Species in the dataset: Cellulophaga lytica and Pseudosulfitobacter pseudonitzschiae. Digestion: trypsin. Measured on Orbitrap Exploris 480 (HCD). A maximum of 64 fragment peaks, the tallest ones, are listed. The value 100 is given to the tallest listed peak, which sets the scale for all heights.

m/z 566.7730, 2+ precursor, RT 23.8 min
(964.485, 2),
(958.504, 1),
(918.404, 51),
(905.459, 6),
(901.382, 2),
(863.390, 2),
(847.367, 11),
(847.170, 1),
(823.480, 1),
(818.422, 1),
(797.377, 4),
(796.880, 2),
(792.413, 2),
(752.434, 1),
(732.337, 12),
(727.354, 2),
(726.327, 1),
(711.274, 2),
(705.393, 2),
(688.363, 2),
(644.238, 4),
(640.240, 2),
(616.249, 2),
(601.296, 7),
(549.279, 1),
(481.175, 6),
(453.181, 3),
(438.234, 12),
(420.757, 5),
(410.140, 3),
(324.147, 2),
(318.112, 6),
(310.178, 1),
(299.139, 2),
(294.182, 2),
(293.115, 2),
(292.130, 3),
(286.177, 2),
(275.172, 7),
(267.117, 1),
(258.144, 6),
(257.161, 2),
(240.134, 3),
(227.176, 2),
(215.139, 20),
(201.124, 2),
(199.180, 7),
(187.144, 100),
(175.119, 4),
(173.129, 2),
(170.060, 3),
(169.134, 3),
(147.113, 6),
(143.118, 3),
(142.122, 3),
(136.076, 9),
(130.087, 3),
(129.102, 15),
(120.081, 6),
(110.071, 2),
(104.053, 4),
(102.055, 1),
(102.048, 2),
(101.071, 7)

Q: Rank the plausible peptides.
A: TIADMYYQK
Probability: 0.99

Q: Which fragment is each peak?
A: 187.144: a2; 918.404: y7; 215.139: b2; 129.102: y1-H2O; 732.337: y5; 438.234: y3; 847.367: y6; 136.076: imm. Y; 601.296: y4; 101.071: imm. Q; 275.172: y2; 318.112: int ADM; 147.113: y1; 481.175: int ADMY; 258.144: y2-NH3; 104.053: imm. M; 292.130: int YQ; 130.087: y1-NH3; 410.140: int DMY; 257.161: y2-H2O; 286.177: b3; 901.382: y7-NH3

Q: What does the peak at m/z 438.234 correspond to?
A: The peak at m/z 438.234 comes from y3, that is, the last 3 residues (YQK), charge 1+.

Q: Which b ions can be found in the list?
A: b2 and b3.

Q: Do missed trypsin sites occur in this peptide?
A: No missed cleavages.